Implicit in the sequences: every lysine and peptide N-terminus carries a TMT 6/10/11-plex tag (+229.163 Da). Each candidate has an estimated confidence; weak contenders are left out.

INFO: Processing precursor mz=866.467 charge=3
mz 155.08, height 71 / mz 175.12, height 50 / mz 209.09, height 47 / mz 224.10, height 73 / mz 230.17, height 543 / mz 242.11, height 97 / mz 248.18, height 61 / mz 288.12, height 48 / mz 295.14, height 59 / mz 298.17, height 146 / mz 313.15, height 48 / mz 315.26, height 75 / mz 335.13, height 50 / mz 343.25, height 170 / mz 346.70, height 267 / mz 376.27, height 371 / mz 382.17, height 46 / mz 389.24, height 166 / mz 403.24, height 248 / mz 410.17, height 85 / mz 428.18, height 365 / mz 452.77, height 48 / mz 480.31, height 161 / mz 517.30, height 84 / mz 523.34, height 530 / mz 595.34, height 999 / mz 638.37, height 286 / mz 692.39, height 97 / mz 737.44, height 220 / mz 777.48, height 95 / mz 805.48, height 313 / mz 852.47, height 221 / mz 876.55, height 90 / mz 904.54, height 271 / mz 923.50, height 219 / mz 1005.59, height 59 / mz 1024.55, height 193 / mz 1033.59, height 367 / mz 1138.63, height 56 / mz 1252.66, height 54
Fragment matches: 376.27: y1 +K, 523.34: y2 +F, 638.37: y3 +D, 737.44: y4 +V, 852.47: y5 +D, 923.50: y6 +A, 1024.55: y7 +T, 1252.66: y9 +DL, 343.25: b1 +L, 480.31: b2 +H, 595.34: b3 +D, 298.17: b3²⁺, 692.39: b4 +P, 346.70: b4²⁺, 805.48: b5 +L, 403.24: b5²⁺, 904.54: b6 +V, 452.77: b6²⁺, 1033.59: b7 +E, 517.30: b7²⁺, 315.26: a1, 777.48: a5, 876.55: a6, 1005.59: a7, 155.08: internal PG, 224.10: internal PGS-H2O, 242.11: internal PGS, 288.12: internal TAD, 313.15: internal PGSA, 428.18: internal PGSAD, 230.17: tag ion
Best hit: LHDPLVEPGSADLTADVDFK (0.99)
Mods: only the fixed ones
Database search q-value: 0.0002
From protein: Protein arginine methyltransferase NDUFAF7 homolog, mitochondrial (CG17726, Q9VGR2)
Protein's organism: Drosophila melanogaster
Neutral mass: 2596.379 Da

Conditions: Sample source (organism): Drosophila melanogaster. The sample: run type: fraction series; strain: w1118; material: thorax (skeletal muscle), male; mixed conditions: age 1 week and 8 weeks; fraction: 10. Cleavage enzyme: trypsin. The mass spectrometer used was Orbitrap Fusion, with HCD as the fragmentation method.